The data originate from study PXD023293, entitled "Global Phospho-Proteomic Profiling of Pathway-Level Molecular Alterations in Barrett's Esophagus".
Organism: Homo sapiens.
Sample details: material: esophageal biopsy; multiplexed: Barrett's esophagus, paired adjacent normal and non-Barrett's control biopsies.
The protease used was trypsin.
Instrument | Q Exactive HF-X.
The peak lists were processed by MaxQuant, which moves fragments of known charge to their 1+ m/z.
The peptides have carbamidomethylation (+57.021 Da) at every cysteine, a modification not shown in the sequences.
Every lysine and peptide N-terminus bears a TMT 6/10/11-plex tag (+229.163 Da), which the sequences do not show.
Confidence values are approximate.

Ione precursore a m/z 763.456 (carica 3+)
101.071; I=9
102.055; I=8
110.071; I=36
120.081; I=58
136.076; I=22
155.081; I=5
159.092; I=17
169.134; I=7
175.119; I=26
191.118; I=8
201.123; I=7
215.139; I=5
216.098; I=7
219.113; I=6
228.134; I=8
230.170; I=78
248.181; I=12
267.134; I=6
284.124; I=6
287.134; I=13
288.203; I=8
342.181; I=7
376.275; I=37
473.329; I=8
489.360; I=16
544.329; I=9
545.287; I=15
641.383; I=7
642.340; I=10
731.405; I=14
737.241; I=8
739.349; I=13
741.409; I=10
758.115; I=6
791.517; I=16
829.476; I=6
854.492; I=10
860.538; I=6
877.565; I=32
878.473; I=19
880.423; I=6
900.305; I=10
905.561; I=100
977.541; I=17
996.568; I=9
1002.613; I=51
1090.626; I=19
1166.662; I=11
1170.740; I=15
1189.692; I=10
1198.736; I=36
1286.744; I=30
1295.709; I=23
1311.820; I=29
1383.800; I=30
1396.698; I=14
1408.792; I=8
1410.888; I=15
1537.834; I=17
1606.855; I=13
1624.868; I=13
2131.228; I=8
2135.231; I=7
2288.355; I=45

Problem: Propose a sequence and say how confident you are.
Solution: KGFNPPVLVFVQSIER - 0.99

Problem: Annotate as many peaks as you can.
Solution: {"101.071": "immonium Q", "102.055": "immonium E", "120.081": "immonium F", "175.119": "y1", "201.123": "int SI", "216.098": "int QS", "228.134": "int VQ", "230.170": "intact tag", "287.134": "y2-NH3", "731.405": "y6", "791.517": "b3", "877.565": "a4", "878.473": "y7", "905.561": "b4", "977.541": "y8", "1002.613": "b5", "1090.626": "y9", "1170.740": "a7", "1189.692": "y10", "1198.736": "b7", "1286.744": "y11", "1311.820": "b8", "1383.800": "y12", "1410.888": "b9", "2288.355": "prec"}

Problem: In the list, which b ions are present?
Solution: b3, b4, b5, b7, b8 and b9.

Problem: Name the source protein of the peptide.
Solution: Probable ATP-dependent RNA helicase DDX52 (DDX52, Q9Y2R4), residues 409 to 424.

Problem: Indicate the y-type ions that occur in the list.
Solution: y1, y6, y7, y8, y9, y10, y11 and y12.